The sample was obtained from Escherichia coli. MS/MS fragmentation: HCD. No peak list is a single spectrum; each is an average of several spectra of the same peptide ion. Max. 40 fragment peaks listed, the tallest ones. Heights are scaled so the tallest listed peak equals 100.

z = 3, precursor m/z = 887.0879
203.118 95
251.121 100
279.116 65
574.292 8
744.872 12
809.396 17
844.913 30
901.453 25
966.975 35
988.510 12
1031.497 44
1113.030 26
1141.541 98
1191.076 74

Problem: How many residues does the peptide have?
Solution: Length: 23 residues.

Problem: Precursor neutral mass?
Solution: Result 2658.242 Da; calc: (m/z − 1.00728) × 3.

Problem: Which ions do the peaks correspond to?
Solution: y5 (574.292); y9 (988.510); y13++ (744.872); y14++ (809.396); y15++ (844.913); y16++ (901.453); y17++ (966.975); y18++ (1031.497); y19++ (1113.030); y20++ (1141.541); y21++ (1191.076); b2 (279.116); a2 (251.121)

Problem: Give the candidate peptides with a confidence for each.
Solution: {"FMVGYEMLAETQRDLTAEQAAER": 0.99}

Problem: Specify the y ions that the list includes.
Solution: y5, y9, y13, y14, y15, y16, y17, y18, y19, y20 and y21.

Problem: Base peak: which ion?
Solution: The annotation at m/z 251.121 is a2, which stands for the first 2 residues (FM), charge 1+, minus CO.